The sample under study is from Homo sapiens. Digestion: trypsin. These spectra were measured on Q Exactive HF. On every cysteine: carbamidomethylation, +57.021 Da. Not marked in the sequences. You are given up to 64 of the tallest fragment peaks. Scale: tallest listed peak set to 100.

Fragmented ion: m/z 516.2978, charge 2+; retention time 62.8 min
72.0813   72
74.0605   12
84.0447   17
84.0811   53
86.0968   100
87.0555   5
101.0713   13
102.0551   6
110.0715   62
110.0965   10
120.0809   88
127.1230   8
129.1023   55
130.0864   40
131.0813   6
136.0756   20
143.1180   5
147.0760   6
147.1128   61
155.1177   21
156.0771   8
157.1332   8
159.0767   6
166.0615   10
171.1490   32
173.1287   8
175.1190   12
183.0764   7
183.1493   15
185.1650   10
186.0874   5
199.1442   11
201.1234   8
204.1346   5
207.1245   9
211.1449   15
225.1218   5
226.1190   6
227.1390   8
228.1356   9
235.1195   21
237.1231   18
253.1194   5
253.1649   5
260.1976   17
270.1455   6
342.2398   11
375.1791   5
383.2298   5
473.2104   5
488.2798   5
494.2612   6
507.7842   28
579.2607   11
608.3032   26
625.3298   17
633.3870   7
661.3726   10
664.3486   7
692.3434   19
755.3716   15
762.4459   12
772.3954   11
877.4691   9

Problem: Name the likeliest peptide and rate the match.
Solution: [Delta:H(2)C(2)]-KDLQNFLK, 0.90

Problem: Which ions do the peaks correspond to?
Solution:
84.0447	imm. Q-NH3
84.0811	imm. K-NH3
86.0968	imm. L/I
87.0555	imm. N
101.0713	imm. Q
120.0809	imm. F
127.1230	a1
129.1023	y1-H2O
130.0864	y1-NH3
147.1128	y1
155.1177	b1
253.1194	b2-NH3
260.1976	y2
270.1455	b2
383.2298	b3
494.2612	b4-NH3
507.7842	precursor-NH3²⁺
608.3032	b5-NH3
625.3298	b5
755.3716	b6-NH3
762.4459	y6
772.3954	b6
877.4691	y7

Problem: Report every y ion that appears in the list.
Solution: y1, y2, y6 and y7.

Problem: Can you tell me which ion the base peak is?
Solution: The ion at m/z 86.0968 is imm. L/I, corresponding to the immonium ion of leucine or isoleucine.